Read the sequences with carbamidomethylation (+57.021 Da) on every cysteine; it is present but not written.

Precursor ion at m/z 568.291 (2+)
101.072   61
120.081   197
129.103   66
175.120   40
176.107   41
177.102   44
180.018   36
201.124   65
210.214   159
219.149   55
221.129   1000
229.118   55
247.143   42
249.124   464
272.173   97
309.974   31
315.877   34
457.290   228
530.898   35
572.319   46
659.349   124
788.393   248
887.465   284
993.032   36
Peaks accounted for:
| m/z | ion |
|---|---|
| 120.08 | Imm-F |
| 175.12 | y1 |
| 201.12 | int(VE-CO) |
| 219.15 | int(FV-CO) |
| 221.13 | a2 |
| 229.12 | int(VE) |
| 247.14 | int(FV) |
| 249.12 | b2 |
| 272.17 | y2 |
| 457.29 | y4 |
| 572.32 | y5 |
| 659.35 | y6 |
| 788.39 | y7 |
| 887.47 | y8 |
Likeliest peptide: TFVESDGKPR
Posterior probability: 99%
Modifications: none | Calculated monoisotopic mass: 1134.5669 Da | Share of listed intensity explained: 84% | From protein: DUF2147 domain-containing protein (H16_A3181, Q0K6W5) | Taxon: Cupriavidus necator | Neutral mass: 1134.567 Da | Order not shown by the fragments: T1-F2, G7-K8

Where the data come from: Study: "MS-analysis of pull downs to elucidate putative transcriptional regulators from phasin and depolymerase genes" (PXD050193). Sample: Cupriavidus necator H16. Sample conditions: strain: Re2058/pCB113 (derived from H16); material: promoter pull-down eluate from crude protein extract; medium: mineral salts medium with canola oil and urea; treatment: promoter DNA pull-down. Digestion protease: trypsin. Acquisition instrument: Q Exactive HF. Fragment m/z values are singly charged equivalents where a charge could be assigned, and as recorded otherwise.